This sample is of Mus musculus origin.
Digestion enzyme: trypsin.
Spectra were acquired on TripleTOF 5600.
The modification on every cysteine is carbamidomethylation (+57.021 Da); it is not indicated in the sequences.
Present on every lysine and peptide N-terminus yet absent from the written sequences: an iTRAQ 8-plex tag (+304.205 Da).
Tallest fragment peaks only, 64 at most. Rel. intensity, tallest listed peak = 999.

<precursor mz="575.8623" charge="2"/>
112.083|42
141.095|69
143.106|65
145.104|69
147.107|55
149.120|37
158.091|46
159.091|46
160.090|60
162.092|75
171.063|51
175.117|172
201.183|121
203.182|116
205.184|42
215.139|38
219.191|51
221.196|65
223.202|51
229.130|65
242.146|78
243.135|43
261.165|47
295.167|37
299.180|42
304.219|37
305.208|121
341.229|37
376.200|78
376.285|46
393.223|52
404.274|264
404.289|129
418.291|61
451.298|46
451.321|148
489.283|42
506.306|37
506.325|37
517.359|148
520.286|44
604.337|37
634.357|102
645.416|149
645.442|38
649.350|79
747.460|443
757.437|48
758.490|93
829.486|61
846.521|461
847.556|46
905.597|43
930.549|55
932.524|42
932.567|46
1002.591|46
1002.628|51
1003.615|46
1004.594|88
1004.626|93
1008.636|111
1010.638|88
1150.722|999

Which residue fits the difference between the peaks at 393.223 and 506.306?
For a gap of 113.083, the match is leucine or isoleucine (L/I), with residue mass 113.084.

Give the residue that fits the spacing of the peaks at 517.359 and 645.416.
The residue matching the gap of 128.057 is glutamine (Q), residue mass 128.059.

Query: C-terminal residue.
R, that is, arginine.

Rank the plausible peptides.
VLQLFAR
Match confidence: high, 98%

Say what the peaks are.
158.091 = y1-17; 175.117 = y1; 229.130 = y2-17; 305.208 = tag ion; 376.200 = y3-17; 376.285 = a1; 393.223 = y3; 404.274 = b1; 489.283 = y4-17; 506.306 = y4; 517.359 = b2; 634.357 = y5; 645.416 = b3; 747.460 = y6; 758.490 = b4

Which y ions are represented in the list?
y1, y3, y4, y5 and y6.

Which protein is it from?
Condensin complex subunit 1 (Ncapd2, Q8K2Z4), residues 384 to 390.